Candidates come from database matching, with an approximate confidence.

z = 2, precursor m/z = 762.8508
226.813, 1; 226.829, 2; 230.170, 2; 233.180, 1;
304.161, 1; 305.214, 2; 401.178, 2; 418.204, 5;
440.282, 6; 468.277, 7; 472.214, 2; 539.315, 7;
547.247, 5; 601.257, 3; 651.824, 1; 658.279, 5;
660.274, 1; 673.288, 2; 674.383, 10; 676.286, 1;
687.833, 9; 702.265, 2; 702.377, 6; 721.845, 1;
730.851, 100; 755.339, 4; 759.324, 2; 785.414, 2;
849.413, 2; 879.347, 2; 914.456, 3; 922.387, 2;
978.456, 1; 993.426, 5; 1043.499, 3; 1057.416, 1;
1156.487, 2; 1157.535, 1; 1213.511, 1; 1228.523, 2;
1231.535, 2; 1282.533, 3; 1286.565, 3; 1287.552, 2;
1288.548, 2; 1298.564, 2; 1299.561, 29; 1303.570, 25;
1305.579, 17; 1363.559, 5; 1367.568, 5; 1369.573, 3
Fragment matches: 304.161 (y2); 418.204 (y3); 547.247 (y4); 676.286 (y5); 1057.416 (y8); 468.277 (b1); 539.315 (b2); 702.377 (b3); 849.413 (b4); 978.456 (b5); 401.178 (y3-NH3); 658.279 (y5-H2O); 759.324 (y6-CH4SO); 922.387 (y7-CH4SO); 993.426 (y8-CH4SO); 785.414 (b4-CH4SO); 914.456 (b5-CH4SO); 1043.499 (b6-CH4SO); 1157.535 (b7-CH4SO); 440.282 (a1); 674.383 (a3); 730.851 (parent-CH4SO²⁺); 305.214 (tag ion)
Peptide call: (tmtpro)-YAYM(ox)EENER (very strong, 99%)
Molecular formula: C59[13C]7H98N14[15N]2O23S
Precursor mass error: -1.1 ppm
Intensity explained: 57%
Bond coverage: 7 of 8
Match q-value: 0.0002
Species: Bdellovibrio bacteriovorus
Precursor neutral mass: 1523.687 Da
Order not shown by the fragments: E8-R9

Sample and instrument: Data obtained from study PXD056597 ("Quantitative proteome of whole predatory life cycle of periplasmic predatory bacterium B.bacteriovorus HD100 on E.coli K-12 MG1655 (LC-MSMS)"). This one is from Bdellovibrio bacteriovorus HD100. Recorded for this sample: strain: HD100 and K-12 MG1655; material: cell pellet; genotype: wild type; medium: Ca/HEPES buffer. Proteolysis was carried out with trypsin. The instrument used was Orbitrap Fusion Lumos.